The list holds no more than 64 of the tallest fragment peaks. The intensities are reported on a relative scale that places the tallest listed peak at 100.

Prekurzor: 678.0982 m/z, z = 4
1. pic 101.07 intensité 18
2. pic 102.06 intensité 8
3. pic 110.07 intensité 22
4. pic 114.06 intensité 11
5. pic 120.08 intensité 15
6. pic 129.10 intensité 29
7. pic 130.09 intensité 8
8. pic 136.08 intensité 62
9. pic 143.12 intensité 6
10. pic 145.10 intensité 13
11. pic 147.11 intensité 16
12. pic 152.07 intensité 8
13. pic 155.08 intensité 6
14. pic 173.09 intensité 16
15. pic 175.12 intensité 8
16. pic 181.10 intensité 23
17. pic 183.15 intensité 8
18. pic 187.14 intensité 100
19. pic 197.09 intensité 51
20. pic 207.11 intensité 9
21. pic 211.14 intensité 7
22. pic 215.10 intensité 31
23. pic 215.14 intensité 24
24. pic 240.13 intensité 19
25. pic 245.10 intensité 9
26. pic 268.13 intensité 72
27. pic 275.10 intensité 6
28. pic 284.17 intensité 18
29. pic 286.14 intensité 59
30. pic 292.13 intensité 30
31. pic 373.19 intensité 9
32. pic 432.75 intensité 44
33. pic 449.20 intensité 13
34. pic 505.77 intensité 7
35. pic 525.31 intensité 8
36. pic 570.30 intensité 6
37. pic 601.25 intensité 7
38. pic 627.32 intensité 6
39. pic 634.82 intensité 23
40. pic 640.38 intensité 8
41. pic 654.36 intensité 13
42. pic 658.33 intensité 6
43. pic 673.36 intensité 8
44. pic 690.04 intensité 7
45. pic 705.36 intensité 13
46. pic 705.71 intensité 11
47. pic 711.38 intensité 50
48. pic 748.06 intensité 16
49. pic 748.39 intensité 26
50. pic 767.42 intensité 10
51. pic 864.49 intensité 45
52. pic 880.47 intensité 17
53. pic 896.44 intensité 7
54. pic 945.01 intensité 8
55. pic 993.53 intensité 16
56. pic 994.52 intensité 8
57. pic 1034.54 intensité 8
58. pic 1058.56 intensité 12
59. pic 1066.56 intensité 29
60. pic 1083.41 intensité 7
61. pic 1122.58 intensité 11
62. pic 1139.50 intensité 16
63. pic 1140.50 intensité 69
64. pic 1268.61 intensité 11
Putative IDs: {"[Acetyl]-MATAYQPMKPGKAGLEEPLEQIHK": 0.90}
Mods: acetylation on the N-terminus; Formula: C120H193N31O36S2; Calculated mass: 2708.3666 Da; Explained intensity: 26%; Bond coverage: 8 of 23; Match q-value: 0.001; Precursor neutral mass: 2708.364 Da; Residues the ladder does not order: M1-A2, T3-L15, P18-L19, Q21-I22
Fragment annotation:
147.11  y1 +K
284.17  y2 +H
525.31  y4 +QI
654.36  y5 +E
864.49  y7 +PL
432.75  y7²⁺
993.53  y8 +E
1122.58  y9 +E
245.10  b2 +[Acetyl]-MA
129.10  y1-H2O
130.09  y1-NH3
673.36  y12-H2O²⁺
101.07  imm. Q
102.06  imm. E
110.07  imm. H
136.08  imm. Y

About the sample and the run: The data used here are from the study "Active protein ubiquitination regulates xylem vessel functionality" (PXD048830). Sample species: Arabidopsis thaliana. The enzyme used for digestion was trypsin. Peptides were fragmented with HCD and the spectra were recorded on Q Exactive Plus.